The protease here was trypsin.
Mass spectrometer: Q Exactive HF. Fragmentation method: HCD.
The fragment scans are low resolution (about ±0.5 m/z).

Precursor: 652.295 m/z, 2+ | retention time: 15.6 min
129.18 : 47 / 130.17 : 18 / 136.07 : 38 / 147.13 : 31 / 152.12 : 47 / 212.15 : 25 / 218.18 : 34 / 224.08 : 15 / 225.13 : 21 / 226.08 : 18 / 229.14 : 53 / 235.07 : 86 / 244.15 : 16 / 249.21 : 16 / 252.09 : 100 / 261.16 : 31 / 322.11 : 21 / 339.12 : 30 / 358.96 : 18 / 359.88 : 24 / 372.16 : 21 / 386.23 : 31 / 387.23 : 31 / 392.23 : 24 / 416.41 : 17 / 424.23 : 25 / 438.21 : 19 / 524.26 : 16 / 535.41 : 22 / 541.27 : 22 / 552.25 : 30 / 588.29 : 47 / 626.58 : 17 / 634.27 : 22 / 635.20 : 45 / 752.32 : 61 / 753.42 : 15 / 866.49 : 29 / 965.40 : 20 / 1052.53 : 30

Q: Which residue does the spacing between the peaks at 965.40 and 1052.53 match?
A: The gap comes to 87.13. The residue that fits is serine (S), residue mass 87.03.

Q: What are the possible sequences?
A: NHSVNPNC(cam)YAK
Posterior probability: 99%
Other contenders: none close

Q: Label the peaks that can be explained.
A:
y1 +K: 147.13
y2 +A: 218.18
y4 +C(cam)Y: 541.27
y6 +PN: 752.32
y7 +N: 866.49
y8 +V: 965.40
y9 +S: 1052.53
b2 +NH: 252.09
b3 +S: 339.12
b4 +V: 438.21
b5 +N: 552.25
y1-H2O: 129.18
b2-NH3: 235.07
b3-NH3: 322.11
a2: 224.08
y4-NH3 or a5: 524.26
imm. Y: 136.07
y6 13C: 753.42

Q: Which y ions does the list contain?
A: y1, y2, y4, y6, y7, y8 and y9.

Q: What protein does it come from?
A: Histone-lysine N-methyltransferase EZH1 (EZH1, Q92800), residues 689 to 699 (not unique: other genes encoding it, 1).

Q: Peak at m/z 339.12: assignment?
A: m/z 339.12 is identified as b3, representing the first 3 residues (NHS), charge 1+.